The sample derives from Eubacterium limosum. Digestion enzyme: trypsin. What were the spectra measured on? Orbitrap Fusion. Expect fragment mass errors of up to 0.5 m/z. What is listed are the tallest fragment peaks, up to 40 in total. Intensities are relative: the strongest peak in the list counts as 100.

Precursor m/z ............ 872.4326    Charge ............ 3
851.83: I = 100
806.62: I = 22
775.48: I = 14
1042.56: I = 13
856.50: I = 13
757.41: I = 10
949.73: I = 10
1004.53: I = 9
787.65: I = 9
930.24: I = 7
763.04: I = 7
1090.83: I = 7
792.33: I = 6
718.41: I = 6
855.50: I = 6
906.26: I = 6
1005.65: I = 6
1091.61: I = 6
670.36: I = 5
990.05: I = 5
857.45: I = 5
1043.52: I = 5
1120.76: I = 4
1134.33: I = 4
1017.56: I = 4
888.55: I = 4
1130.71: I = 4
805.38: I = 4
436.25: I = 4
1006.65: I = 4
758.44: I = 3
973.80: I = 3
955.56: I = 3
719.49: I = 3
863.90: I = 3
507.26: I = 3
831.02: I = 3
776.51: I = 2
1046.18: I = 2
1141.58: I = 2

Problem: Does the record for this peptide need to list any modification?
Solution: No, none to report.

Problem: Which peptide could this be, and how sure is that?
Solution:
  DFITQLSAQSPASQVSVVSYASDSK (prob. 99%)

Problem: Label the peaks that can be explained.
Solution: 436.25 -> y4+ | 507.26 -> y5+ | 670.36 -> y6+ | 718.41 -> b6+ | 719.49 -> b6+ isotope | 757.41 -> y7+ | 758.44 -> y7+ isotope | 763.04 -> y15++ | 787.65 -> b15++ | 805.38 -> b7+ | 806.62 -> y16++ | 831.02 -> b16++ | 856.50 -> y8+ | 857.45 -> y8+ isotope | 949.73 -> y19++ | 955.56 -> y9+ | 1004.53 -> b9+ | 1005.65 -> b9+ isotope | 1042.56 -> y10+ | 1043.52 -> y10+ isotope | 1120.76 -> y22++ | 1141.58 -> y11+

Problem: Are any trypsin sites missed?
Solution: The peptide contains none.

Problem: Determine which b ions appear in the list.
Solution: b6, b7, b9, b15 and b16.

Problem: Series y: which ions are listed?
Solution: y4, y5, y6, y7, y8, y9, y10, y11, y15, y16, y19 and y22.